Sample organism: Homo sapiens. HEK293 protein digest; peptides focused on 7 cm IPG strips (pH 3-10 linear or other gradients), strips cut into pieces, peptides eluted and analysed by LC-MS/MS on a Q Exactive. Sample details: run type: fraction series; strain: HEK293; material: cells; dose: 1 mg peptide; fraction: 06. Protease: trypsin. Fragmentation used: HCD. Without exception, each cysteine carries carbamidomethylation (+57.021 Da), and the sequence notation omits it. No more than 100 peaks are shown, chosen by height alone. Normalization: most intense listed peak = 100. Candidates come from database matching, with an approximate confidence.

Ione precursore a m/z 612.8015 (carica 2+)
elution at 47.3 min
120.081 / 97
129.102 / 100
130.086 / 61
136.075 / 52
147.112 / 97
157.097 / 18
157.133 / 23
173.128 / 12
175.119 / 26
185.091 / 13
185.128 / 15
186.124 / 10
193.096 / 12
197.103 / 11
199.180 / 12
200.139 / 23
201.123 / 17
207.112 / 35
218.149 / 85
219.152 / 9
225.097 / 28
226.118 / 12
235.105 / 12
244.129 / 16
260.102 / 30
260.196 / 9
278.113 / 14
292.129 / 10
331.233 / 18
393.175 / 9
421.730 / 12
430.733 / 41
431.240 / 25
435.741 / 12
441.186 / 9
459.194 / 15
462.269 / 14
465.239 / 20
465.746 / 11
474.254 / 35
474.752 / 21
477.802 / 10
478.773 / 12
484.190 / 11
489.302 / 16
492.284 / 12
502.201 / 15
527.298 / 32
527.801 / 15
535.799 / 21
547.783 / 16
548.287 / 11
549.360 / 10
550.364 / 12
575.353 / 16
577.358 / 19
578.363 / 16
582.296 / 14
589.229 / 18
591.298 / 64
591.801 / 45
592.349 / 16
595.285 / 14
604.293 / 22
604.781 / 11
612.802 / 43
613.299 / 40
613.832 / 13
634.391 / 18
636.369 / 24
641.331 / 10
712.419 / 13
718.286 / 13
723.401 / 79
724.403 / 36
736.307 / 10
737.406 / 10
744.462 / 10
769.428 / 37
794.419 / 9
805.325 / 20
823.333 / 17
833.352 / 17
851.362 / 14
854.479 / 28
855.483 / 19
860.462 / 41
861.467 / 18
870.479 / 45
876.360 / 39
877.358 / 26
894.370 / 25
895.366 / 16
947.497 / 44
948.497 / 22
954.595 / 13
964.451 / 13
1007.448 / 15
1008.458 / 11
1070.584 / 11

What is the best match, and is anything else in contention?
[Carbamyl]-SFSHSFSALAK - 99%

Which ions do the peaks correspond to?
147.112  y1
218.149  y2
331.233  y3
489.302  y5
636.369  y6
723.401  y7
860.462  y8
430.733  y8++
947.497  y9
474.254  y9++
547.783  y10++
278.113  b2
502.201  b4
589.229  b5
736.307  b6
823.333  b7
894.370  b8
1007.448  b9
129.102  y1-H2O
130.086  y1-NH3
200.139  y2-H2O
201.123  y2-NH3
421.730  y8-H2O++
465.239  y9-H2O++
260.102  b2-H2O
484.190  b4-H2O
718.286  b6-H2O
805.325  b7-H2O
876.360  b8-H2O
604.293  precursor-NH3++
612.802  precursor++
157.133  int(AL-CO)
185.128  int(AL)
197.103  int(SH-CO)
207.112  int(FS-CO)
225.097  int(SH)
235.105  int(FS)
393.175  int(SFSA)
459.194  int(FSHS)
120.081  Imm-F
219.152  y2 isotope
465.746  y9-H2O++ isotope
474.752  y9++ isotope
548.287  y10++ isotope
613.299  precursor++ isotope
724.403  y7 isotope
861.467  y8 isotope
877.358  b8-H2O isotope
895.366  b8 isotope
948.497  y9 isotope
1008.458  b9 isotope